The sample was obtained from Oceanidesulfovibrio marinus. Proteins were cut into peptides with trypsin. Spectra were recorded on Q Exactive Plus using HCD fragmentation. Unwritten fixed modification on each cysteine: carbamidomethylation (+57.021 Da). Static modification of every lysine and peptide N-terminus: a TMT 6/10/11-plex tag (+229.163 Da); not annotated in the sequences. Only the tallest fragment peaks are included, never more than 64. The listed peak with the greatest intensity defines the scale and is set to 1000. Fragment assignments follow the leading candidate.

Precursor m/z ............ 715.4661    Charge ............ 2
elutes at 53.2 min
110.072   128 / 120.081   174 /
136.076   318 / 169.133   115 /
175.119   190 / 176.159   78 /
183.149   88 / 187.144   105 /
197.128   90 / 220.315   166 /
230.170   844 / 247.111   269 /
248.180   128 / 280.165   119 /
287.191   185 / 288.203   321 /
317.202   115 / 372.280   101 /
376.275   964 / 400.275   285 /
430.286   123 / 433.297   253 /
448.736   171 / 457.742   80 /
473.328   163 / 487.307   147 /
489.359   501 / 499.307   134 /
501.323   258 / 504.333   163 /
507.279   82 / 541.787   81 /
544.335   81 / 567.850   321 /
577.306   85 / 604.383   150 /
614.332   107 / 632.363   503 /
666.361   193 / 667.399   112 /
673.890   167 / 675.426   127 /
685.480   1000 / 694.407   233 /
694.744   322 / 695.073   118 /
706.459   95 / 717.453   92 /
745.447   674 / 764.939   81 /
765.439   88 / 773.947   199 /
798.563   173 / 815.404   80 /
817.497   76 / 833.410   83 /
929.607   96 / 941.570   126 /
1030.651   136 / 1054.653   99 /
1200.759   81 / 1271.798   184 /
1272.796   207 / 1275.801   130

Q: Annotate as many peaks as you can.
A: int. PV-CO at 169.13; int. PV at 197.13; whole tag at 230.17; b1 at 287.19; a2 at 372.28; y1 at 376.28; b2 at 400.28; a3 at 473.33; y2 at 489.36; b3 at 501.32; b4 at 632.36; y4 at 685.48; parent-H2O^2+ at 706.46; a5 at 717.45; b5 at 745.45; y5 at 798.56; y6 at 929.61; b7 at 941.57; y7 at 1030.65; b8 at 1054.65

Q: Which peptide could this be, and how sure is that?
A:
- GLTMLPVLK [99%]

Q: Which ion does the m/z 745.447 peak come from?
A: m/z 745.447 represents b5, namely the first 5 residues (GLTML), charge 1+.

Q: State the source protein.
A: Alanine racemase N-terminal domain-containing protein (DQK91_00810, A0A6P1ZMD6), residues 26 to 34; the same sequence is also encoded elsewhere (other genes: 1).

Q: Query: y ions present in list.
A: y1, y2, y4, y5, y6 and y7.

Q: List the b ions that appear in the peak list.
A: b1, b2, b3, b4, b5, b7 and b8.